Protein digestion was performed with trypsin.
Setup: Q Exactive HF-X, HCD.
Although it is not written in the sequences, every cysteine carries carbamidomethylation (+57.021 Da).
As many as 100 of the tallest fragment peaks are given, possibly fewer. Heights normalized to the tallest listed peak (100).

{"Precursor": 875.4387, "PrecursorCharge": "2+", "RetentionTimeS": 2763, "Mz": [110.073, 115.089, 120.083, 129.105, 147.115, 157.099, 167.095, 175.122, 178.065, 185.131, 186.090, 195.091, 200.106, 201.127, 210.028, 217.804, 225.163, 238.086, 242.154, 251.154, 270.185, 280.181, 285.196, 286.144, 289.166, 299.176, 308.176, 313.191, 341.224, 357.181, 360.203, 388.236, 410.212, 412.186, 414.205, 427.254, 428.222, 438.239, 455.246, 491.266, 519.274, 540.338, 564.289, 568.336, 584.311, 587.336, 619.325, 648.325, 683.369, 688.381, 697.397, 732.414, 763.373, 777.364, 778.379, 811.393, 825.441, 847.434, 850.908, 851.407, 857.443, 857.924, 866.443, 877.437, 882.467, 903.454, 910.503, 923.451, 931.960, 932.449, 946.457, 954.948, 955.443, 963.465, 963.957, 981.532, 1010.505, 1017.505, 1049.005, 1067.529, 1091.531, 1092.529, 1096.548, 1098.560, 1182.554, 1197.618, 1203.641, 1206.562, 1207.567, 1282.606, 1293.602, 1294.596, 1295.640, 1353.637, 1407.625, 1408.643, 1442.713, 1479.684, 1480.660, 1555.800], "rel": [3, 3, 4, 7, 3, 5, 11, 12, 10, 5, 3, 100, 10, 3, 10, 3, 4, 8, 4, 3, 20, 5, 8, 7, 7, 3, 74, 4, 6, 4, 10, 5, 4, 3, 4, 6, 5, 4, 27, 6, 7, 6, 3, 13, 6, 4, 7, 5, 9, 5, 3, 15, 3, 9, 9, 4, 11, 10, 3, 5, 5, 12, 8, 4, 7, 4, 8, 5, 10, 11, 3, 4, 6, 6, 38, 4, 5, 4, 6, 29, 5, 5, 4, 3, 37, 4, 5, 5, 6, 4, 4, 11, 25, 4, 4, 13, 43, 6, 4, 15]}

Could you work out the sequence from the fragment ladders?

The uncharged mass of the precursor at m/z 875.4387 (2+) is 1748.863 Da.

y fragments, read from the C-terminus, starting with one water and one proton (19.018):
y1 175.122: +156.104 = R
y? 491.266: +316.144 = a gap that may be C(+57.02) + R (this step gives no order)
y? 619.325: +128.059 = Q
y? 732.414: +113.089 = L/I
y? 847.434: +115.020 = D
y? 1010.505: +163.071 = Y
y? 1067.529: +57.024 = G
y? 1182.554: +115.025 = D
y? 1295.640: +113.086 = L/I
y? 1442.713: +147.073 = F
y? 1555.800: +113.087 = L/I
What remains between the final y ion and the whole peptide (MH+)? 194.07 = a gap that may be G + H (this step gives no order)

b fragments, read from the N-terminus, starting with one proton (1.007):
b2 195.091: +194.084 = a gap that may be G + H (this step gives no order)
b3 308.176: +113.085 = L/I
b4 455.246: +147.070 = F
b5 568.336: +113.090 = L/I
b? 903.454: +335.118 = unidentified residues

These singly charged ions give only part of the sequence: <gap 194.084>LFLDGYDLQ<gap 316.144>R. Leu and Ile weigh the same, so both are written L.

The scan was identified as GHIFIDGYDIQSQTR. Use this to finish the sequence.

194.084 Da is GH, whose residues add up to 194.080.
316.144 Da is SQT, whose residues add up to 316.138.
The peptide's calculated mass is 1748.848 Da.

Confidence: strong
Marked peaks:
110.073: immonium H
120.083: immonium F
167.095: a2
175.122: y1
195.091: b2
242.154: internal IQ
251.154: internal HI
280.181: a3
286.144: internal IDG
308.176: b3
357.181: internal DIQ
427.254: a4
455.246: b4
491.266: y4
540.338: a5
568.336: b5
619.325: y5
648.325: y11++
732.414: y6
847.434: y7
866.443: parent-H2O++
903.454: b8
1010.505: y8
1067.529: y9
1182.554: y10
1295.640: y11
1442.713: y12
1555.800: y13
Looks chimeric with: GVIANSDQSVEEMVNR (2+, m/z 874.43): b2 157.099, b3 270.185, y2 289.166, b4 341.224, y3 388.236, y6 777.364, y8 963.465, y9 1091.531, y10 1206.562